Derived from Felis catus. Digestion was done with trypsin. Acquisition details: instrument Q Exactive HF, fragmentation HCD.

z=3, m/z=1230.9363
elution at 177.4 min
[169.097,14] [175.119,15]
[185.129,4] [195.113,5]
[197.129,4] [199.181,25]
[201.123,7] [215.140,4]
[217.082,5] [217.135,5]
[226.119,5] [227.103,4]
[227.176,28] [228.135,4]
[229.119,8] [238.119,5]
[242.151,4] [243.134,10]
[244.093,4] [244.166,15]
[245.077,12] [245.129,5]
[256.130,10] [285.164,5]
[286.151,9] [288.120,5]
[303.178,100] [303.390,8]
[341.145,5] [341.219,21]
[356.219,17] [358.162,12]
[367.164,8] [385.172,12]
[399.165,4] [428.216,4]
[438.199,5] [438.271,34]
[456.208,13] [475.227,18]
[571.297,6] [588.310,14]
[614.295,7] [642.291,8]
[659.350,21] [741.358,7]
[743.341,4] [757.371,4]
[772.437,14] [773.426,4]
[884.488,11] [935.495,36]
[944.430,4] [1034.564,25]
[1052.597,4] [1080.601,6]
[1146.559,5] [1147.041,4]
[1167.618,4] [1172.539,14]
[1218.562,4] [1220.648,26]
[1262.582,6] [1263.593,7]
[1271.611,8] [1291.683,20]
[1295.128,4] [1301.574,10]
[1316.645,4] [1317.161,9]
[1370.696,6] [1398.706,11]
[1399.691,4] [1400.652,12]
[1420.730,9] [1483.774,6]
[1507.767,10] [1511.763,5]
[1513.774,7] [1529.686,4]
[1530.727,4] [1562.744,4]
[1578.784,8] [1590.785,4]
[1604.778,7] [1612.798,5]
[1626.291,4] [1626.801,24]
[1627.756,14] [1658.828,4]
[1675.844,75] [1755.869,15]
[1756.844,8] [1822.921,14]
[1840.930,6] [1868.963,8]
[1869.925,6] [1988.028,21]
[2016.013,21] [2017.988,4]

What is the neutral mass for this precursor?
3689.787 Da, calculated as (m/z − 1.00728) × 3.

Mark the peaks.
y2 at 303.178, y15 at 1675.844, y8 at 935.495, b2 at 227.176, y10 at 1220.648, a2 at 199.181, y9 at 1034.564, b15 at 1626.801, a18 at 1988.028, y6 at 659.350, b18 at 2016.013, y11 at 1291.683, y4 at 475.227, b3 at 356.219, y1 at 175.119, b16 at 1755.869, y7 at 772.437, y5 at 588.310, internal PA at 169.097, y16 at 1822.921, internal PASEA at 456.208, internal LDE at 358.162, internal DE at 245.077, internal PASE at 385.172, b8 at 884.488, b13 at 1398.706, internal PAS at 256.130, y13 at 1507.767, internal LE at 243.134, y12 at 1420.730, y2-NH3 at 286.151, y14 at 1578.784, b17 at 1868.963, internal PASEAW at 642.291, internal EV at 229.119, internal EV-CO at 201.123, b10 at 1080.601, internal FP at 245.129, y4++ at 238.119, internal SE at 217.082, internal ASE at 288.120, internal FP-CO at 217.135, internal DQ at 244.093, y15-NH3 at 1658.828, internal AL at 185.129, internal ALG at 242.151, internal LE-CO at 215.140, internal PV at 197.129

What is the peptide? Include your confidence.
{"LLEVGSERPVSC[Carbamidomethyl]ALDELFPASEAWVYLALGDQR": 0.90}

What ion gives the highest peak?
At m/z 303.178 the ion is y2, which denotes the last 2 residues (QR), charge 1+.